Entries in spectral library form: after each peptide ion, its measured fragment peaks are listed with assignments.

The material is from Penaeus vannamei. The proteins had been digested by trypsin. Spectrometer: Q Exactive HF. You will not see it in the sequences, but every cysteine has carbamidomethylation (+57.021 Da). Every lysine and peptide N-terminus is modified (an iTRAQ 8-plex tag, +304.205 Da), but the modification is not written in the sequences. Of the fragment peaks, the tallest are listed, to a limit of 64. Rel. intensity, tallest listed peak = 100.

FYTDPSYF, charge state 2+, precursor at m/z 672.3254
m/z=101.071; abundance=2.8
m/z=102.055; abundance=5.5
m/z=110.071; abundance=19.6
m/z=129.102; abundance=2.6
m/z=130.065; abundance=5.4
m/z=136.076; abundance=100.0; ion=Imm-Y
m/z=139.086; abundance=4.6
m/z=141.093; abundance=8.3
m/z=143.101; abundance=6.1
m/z=145.099; abundance=10.5
m/z=147.110; abundance=6.9
m/z=149.116; abundance=5.0
m/z=153.107; abundance=3.2
m/z=157.097; abundance=7.0
m/z=158.080; abundance=3.8
m/z=159.091; abundance=6.0
m/z=159.104; abundance=3.4
m/z=160.087; abundance=4.4
m/z=163.097; abundance=3.1
m/z=163.111; abundance=5.8
m/z=166.086; abundance=12.7; ion=y1+
m/z=167.080; abundance=6.9
m/z=175.119; abundance=7.8
m/z=185.093; abundance=5.4
m/z=201.182; abundance=12.5
m/z=203.183; abundance=8.0
m/z=205.190; abundance=5.5
m/z=213.085; abundance=3.6
m/z=219.192; abundance=11.8
m/z=221.194; abundance=7.3
m/z=223.200; abundance=6.1
m/z=229.117; abundance=3.7
m/z=253.078; abundance=41.6
m/z=255.086; abundance=5.2
m/z=282.108; abundance=3.0
m/z=283.128; abundance=5.5
m/z=301.138; abundance=7.1
m/z=305.208; abundance=9.4
m/z=323.217; abundance=7.0
m/z=329.150; abundance=8.0; ion=y2+
m/z=374.227; abundance=3.5
m/z=392.239; abundance=5.4
m/z=404.274; abundance=3.9
m/z=412.243; abundance=4.6
m/z=418.290; abundance=6.5
m/z=424.282; abundance=3.5; ion=a1+
m/z=451.315; abundance=18.2
m/z=452.274; abundance=22.7; ion=b1+
m/z=482.151; abundance=2.7
m/z=564.398; abundance=5.4
m/z=565.366; abundance=3.0
m/z=587.349; abundance=3.5; ion=a2+
m/z=615.342; abundance=8.7; ion=b2+
m/z=632.386; abundance=4.2
m/z=698.378; abundance=2.9; ion=b3-H2O+
m/z=716.389; abundance=5.7; ion=b3+
m/z=721.395; abundance=4.4
m/z=815.390; abundance=5.1
m/z=831.415; abundance=27.1; ion=b4+
m/z=834.479; abundance=2.7
m/z=928.462; abundance=3.7; ion=b5+
m/z=929.481; abundance=3.1
m/z=997.490; abundance=12.2; ion=b6-H2O+
m/z=1015.508; abundance=5.5; ion=b6+
Estimated probability: 99%